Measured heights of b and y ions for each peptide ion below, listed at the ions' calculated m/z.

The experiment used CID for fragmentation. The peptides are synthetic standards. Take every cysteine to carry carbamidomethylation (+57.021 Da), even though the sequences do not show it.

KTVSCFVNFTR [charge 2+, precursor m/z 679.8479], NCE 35
230.150	3	b2
276.167	8	y2
288.644	1	b5++
329.218	3	b3
362.178	3	b6++
392.211	3	y6++
416.250	6	b4
423.235	19	y3
472.226	2	y7++
515.742	12	y8++
537.278	26	y4
542.268	3	b9++
565.277	10	y9++
576.281	10	b5
636.346	39	y5
723.349	2	b6
783.415	32	y6
822.418	14	b7
936.461	5	b8
943.445	42	y7
1030.477	100	y8
1083.529	8	b9
1129.546	82	y9
1184.577	7	b10
1230.594	90	y10

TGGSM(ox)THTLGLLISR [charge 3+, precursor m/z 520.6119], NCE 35
159.076	4	b2
175.119	3	y1
188.121	1	y3++
216.098	1	b3
244.663	3	y4++
262.151	5	y2
301.205	1	y5++
303.130	2	b4
344.640	1	b7++
375.235	18	y3
386.258	8	y7++
395.163	3	b8++
450.165	3	b5
451.705	6	b9++
480.216	5	b10++
488.319	19	y4
505.311	7	y9++
536.758	8	b11++
551.213	2	b6
555.835	3	y10++
593.300	12	b12++
601.403	7	y5
629.353	10	y11++
649.842	8	b13++
658.425	25	y6
672.869	13	y12++
688.272	5	b7
693.358	10	b14++
701.380	100	y13++
729.890	39	y14++
771.509	5	y7
789.320	2	b8
872.556	2	y8
902.404	1	b9
959.425	1	b10
1009.615	1	y9
1072.509	2	b11
1110.663	1	y10
1185.593	1	b12

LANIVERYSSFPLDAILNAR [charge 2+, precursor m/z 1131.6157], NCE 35
360.199	1	y3
412.255	1	b4
473.283	3	y4
511.324	1	b5
565.322	1	y10++
567.301	1	b10++
586.367	2	y5
608.838	1	y11++
640.366	6	b6
652.354	1	y12++
657.404	100	y6
689.362	1	b12++
733.886	1	y13++
772.431	4	y7
796.468	7	b7
803.417	3	b14++
811.936	30	y14++
876.457	1	y15++
885.515	1	y8
895.478	1	b16++
925.992	2	y16++
952.020	1	b17++
959.531	3	b8
982.534	24	y17++
982.568	24	y9
1044.560	2	b19++
1046.563	4	b9
1133.595	1	b10
1216.668	6	y11
1280.663	14	b11
1303.700	12	y12
1377.716	1	b12
1466.764	12	y13
1490.800	3	b13
1605.827	96	b14
1622.865	1	y14
1676.864	2	b15
1751.907	1	y15
1789.948	3	b16
1850.976	1	y16
1903.032	2	b17

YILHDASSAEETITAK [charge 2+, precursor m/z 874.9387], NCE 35
277.155	5	b2
319.198	10	y3
390.239	2	b3
432.282	3	y4
444.217	1	b8++
475.245	1	y9++
518.761	1	y10++
527.298	20	b4
533.329	11	y5
544.256	4	b10++
554.280	1	y11++
608.778	2	b11++
642.325	27	b5
659.302	3	b12++
662.372	16	y6
680.323	100	y13++
713.362	21	b6
736.865	80	y14++
766.367	4	b14++
791.415	14	y7
793.407	5	y15++
800.394	17	b7
801.886	4	b15++
862.452	15	y8
887.426	3	b8
949.484	32	y9
958.463	9	b9
1036.516	56	y10
1087.505	12	b10
1107.553	67	y11
1216.548	17	b11
1222.580	98	y12
1317.596	6	b12
1359.639	31	y13
1430.680	12	b13
1472.723	10	y14
1531.728	5	b14
1585.807	1	y15
1602.765	4	b15

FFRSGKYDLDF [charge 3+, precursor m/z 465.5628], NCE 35
166.086	8	y1
226.126	1	b3++
269.642	1	b4++
281.113	3	y2
295.144	1	b2
298.153	1	b5++
362.200	1	b6++
394.197	1	y3
429.206	1	y7++
443.732	1	b7++
451.245	1	b3
472.722	1	y8++
501.246	1	b8++
509.224	1	y4
538.277	1	b4
550.772	1	y9++
557.788	7	b9++
595.299	1	b5
615.301	100	b10++
624.306	2	y10++
672.288	1	y5
723.394	1	b6
800.383	1	y6
857.404	1	y7
886.457	1	b7
944.436	1	y8
1001.484	1	b8

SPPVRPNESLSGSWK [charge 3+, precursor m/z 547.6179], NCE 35
167.100	1	y2++
185.092	6	b2
239.126	1	y4++
269.161	1	b5++
282.145	1	b3
333.192	1	y2
339.184	1	y6++
374.709	1	b7++
381.213	1	b4
382.701	1	y7++
420.224	1	y3
439.230	1	b8++
447.222	1	y8++
477.246	1	y4
482.746	2	b9++
504.243	1	y9++
537.314	1	b5
539.288	3	b10++
552.770	1	y10++
564.278	3	y5
582.804	1	b11++
611.315	1	b12++
630.820	2	y11++
634.367	1	b6
654.831	1	b13++
677.362	1	y6
680.354	3	y12++
728.881	100	y13++
747.870	1	b14++
748.410	1	b7
764.394	1	y7
777.407	1	y14++
877.453	1	b8
893.436	1	y8
964.485	1	b9
1007.479	1	y9
1077.569	1	b10
1104.532	1	y10
1221.622	1	b12
1308.654	1	b13

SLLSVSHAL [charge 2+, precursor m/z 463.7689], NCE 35
132.102	1	y1
201.123	46	b2
203.139	3	y2
214.119	1	y4++
263.653	1	y5++
307.169	1	y6++
314.207	27	b3
340.198	7	y3
362.703	1	b7++
363.711	31	y7++
398.222	5	b8++
401.239	12	b4
420.253	1	y8++
427.230	39	y4
500.308	9	b5
526.298	23	y5
587.340	3	b6
613.330	79	y6
724.399	7	b7
726.414	100	y7
795.436	11	b8
839.499	1	y8

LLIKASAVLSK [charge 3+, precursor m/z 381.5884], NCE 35
147.113	1	y1
174.118	1	y3++
223.652	1	y4++
227.175	12	b2
234.145	2	y2
259.171	1	y5++
270.199	1	b5++
302.687	1	y6++
313.715	1	b6++
338.205	1	y7++
340.259	1	b3
347.229	7	y3
398.768	1	b8++
402.253	4	y8++
446.297	2	y4
455.310	1	b9++
458.795	100	y9++
468.354	1	b4
515.337	14	y10++
517.334	1	y5
539.392	1	b5
604.366	1	y6
626.424	1	b6
675.404	3	y7
697.461	3	b7
796.529	1	b8
803.499	1	y8
909.613	1	b9

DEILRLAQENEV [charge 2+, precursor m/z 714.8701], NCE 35
245.077	2	b2
247.129	1	y2
358.161	3	b3
361.172	3	y3
406.237	1	b7++
470.267	1	b8++
471.245	2	b4
490.214	5	y4
534.788	2	b9++
536.293	1	y9++
591.809	7	b10++
592.835	3	y10++
618.273	12	y5
627.346	9	b5
656.331	100	b11++
689.310	3	y6
740.430	7	b6
802.394	4	y7
811.467	28	b7
939.526	26	b8
958.495	4	y8
1068.568	13	b9
1071.579	2	y9
1182.611	5	b10
1184.663	1	y10
1311.654	1	b11
1313.706	1	y11

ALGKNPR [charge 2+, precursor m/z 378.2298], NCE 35
175.119	5	y1
185.128	16	b2
242.150	8	b3
257.658	5	y4++
272.172	12	y2
286.169	68	y5++
291.174	1	b6++
342.711	42	y6++
386.215	25	y3
484.288	5	b5
514.310	8	y4
571.331	100	y5
581.341	1	b6
684.415	1	y6

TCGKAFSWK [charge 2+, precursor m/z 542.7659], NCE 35
224.105	1	b4++
259.623	1	b5++
262.086	17	b2
284.150	1	y4++
319.107	4	b3
333.157	8	b6++
333.192	8	y2
412.227	6	y7++
420.224	13	y3
447.202	8	b4
492.242	42	y8++
518.239	9	b5
567.293	11	y4
638.330	32	y5
665.308	12	b6
752.340	10	b7
766.425	9	y6
823.446	100	y7
938.419	22	b8
983.477	1	y8